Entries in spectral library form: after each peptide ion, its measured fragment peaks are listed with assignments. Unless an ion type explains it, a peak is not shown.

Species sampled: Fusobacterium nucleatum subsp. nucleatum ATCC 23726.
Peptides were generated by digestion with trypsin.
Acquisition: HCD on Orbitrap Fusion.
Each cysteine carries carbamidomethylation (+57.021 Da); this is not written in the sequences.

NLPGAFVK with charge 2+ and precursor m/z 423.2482
(120.081, 35.5)[imm(F)] (129.102, 31.5)[y1-H2O] (130.087, 15.7)[y1-NH3] (147.113, 29.6)[y1] (200.140, 100.0)[a2] (226.119, 74.0)[PGA internal] (228.135, 5.4)[b2] (246.182, 12.0)[y2]
(276.135, 16.4)[GAF internal] (309.685, 9.5)[y6²⁺] (373.188, 54.2)[PGAF internal] (393.250, 8.1)[y3] (464.288, 4.8)[y4] (472.256, 9.5)[PGAFV internal] (521.309, 15.2)[y5] (618.362, 22.0)[y6]
Conf.: confident

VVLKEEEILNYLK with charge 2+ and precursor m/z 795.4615
(136.076, 43.5)[imm(Y)] (147.113, 47.0)[y1] (171.149, 92.9)[a2] (199.144, 100.0)[b2] (242.187, 53.1)[y2-H2O] (260.197, 29.9)[y2] (371.230, 12.8)[LKE internal] (388.136, 15.8)[EEE internal]
(391.199, 21.4)[LNY internal] (423.261, 23.8)[y3] (501.220, 13.6)[EEEI internal] (537.304, 36.3)[y4] (569.367, 12.5)[b5] (639.852, 33.4)[y10²⁺] (650.389, 36.3)[y5] (696.394, 11.6)[y11²⁺]
(763.472, 19.1)[y6] (827.454, 22.0)[b7] (892.516, 15.5)[y7] (940.535, 26.7)[b8] (1021.557, 30.6)[y8] (1053.619, 12.0)[b9] (1132.593, 30.7)[y9-H2O] (1150.601, 69.8)[y9]
(1278.695, 33.8)[y10] (1391.779, 19.7)[y11]
Conf.: confident